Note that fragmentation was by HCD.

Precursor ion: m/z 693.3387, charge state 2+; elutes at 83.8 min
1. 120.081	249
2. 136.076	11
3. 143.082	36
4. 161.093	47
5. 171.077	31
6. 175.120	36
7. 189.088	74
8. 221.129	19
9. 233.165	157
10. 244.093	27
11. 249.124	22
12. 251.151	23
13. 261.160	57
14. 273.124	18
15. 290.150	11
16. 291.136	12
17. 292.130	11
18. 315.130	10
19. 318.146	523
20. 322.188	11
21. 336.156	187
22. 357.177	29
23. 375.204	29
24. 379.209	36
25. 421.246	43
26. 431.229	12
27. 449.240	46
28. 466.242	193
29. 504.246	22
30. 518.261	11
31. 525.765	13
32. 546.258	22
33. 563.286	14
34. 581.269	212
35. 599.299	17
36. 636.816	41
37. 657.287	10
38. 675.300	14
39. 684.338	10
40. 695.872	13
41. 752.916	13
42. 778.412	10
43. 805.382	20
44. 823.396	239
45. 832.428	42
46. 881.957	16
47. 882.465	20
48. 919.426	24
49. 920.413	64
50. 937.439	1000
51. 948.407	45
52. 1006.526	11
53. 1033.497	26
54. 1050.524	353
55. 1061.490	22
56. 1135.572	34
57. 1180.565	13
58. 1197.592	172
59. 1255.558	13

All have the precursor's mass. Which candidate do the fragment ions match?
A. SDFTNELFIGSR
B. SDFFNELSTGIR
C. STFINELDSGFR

Option: C; peptide: STFINELDSGFR.

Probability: 0.99
Labelled peaks: immonium F (120.081) | a2 (161.093) | b2-H2O (171.077) | y1 (175.120) | b2 (189.088) | int(TF-CO) (221.129) | int(FI-CO) (233.165) | int(NE) (244.093) | int(TF) (249.124) | int(FI) (261.160) | int(SGF) (292.130) | b3-H2O (318.146) | y2 (322.188) | b3 (336.156) | int(INE) (357.177) | int(FIN) (375.204) | y3 (379.209) | a4 (421.246) | b4-H2O (431.229) | b4 (449.240) | y4 (466.242) | int(FINE) (504.246) | y9^2 (525.765) | b5-NH3 (546.258) | b5 (563.286) | y5 (581.269) | y10^2 (599.299) | b6-NH3 (675.300) | parent-H2O^2 (684.338) | y7-H2O (805.382) | y7 (823.396) | y8-H2O (919.426) | y8-NH3 (920.413) | y8 (937.439) | y9-NH3 (1033.497) | y9 (1050.524) | y10-NH3 (1180.565) | y10 (1197.592)